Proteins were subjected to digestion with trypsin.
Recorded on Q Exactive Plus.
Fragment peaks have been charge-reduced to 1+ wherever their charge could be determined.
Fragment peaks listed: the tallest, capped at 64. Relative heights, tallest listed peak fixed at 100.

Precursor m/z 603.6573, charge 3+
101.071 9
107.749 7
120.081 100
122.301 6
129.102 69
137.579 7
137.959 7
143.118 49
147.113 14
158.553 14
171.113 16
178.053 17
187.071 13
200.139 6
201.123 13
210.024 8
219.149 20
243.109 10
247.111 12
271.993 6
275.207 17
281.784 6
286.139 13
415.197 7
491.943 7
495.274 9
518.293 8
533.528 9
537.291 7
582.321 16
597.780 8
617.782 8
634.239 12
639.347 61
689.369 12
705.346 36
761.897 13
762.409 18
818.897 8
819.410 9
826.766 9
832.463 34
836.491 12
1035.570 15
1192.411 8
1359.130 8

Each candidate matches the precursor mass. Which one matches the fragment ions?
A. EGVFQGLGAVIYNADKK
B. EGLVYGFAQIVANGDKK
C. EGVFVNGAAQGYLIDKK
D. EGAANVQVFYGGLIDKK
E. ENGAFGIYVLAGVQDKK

C, i.e. EGVFVNGAAQGYLIDKK. Count the b and y ions that match: 5 for A, 3 for B, 10 for C, 3 for D and 3 for E.

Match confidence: secure
Ions assigned: 101.071 [Q immonium], 120.081 [F immonium], 129.102 [y(1)-H2O], 147.113 [y(1)], 187.071 [b(2)], 243.109 [internal NGA], 275.207 [y(2)], 286.139 [b(3)], 415.197 [b(4)-H2O], 518.293 [y(9)++], 582.321 [y(11)++], 639.347 [y(12)++], 762.409 [y(14)++], 836.491 [y(7)], 1035.570 [y(9)]